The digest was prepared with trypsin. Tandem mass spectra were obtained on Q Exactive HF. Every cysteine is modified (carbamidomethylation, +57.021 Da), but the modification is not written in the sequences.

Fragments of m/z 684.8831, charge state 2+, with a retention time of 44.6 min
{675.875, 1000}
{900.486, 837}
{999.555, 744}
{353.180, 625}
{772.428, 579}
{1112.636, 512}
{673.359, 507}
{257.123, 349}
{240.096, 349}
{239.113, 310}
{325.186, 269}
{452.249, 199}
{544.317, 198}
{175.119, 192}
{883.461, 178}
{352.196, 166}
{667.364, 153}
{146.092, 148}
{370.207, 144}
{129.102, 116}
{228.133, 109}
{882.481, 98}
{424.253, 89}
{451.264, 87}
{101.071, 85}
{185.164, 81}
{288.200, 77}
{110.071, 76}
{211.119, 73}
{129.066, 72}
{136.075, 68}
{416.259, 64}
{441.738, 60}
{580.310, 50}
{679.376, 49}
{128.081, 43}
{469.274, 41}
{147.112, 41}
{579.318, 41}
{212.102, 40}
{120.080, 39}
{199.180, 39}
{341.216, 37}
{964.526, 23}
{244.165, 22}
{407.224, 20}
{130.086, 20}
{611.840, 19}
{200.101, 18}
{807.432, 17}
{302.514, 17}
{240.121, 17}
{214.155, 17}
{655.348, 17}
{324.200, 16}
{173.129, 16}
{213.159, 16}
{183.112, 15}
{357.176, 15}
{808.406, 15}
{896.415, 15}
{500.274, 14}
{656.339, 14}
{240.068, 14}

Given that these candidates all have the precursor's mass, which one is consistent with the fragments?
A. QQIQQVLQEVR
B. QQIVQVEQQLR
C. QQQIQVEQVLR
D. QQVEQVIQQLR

Answer: B
The number of matched b and y ions is 6 for A, 12 for B, 4 for C and 6 for D.

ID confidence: confident
Identified fragments: 101.071 = a1, 175.119 = y1, 185.164 = IV-CO internal, 213.159 = IV internal, 228.133 = VQ internal, 239.113 = b2-H2O, 240.096 = b2-NH3, 257.123 = b2, 288.200 = y2, 341.216 = QIV internal, 352.196 = b3-H2O, 353.180 = b3-NH3, 357.176 = QVE internal, 370.207 = b3, 416.259 = y3, 441.738 = y7-H2O 2+, 451.264 = b4-H2O, 452.249 = b4-NH3, 469.274 = b4, 544.317 = y4, 579.318 = b5-H2O, 580.310 = b5-NH3, 611.840 = y10-H2O 2+, 655.348 = y5-H2O, 656.339 = y5-NH3, 673.359 = y5, 675.875 = precursor-H2O 2+, 679.376 = b6-NH3, 772.428 = y6, 807.432 = b7-H2O, 882.481 = y7-H2O, 883.461 = y7-NH3, 900.486 = y7, 999.555 = y8, 1112.636 = y9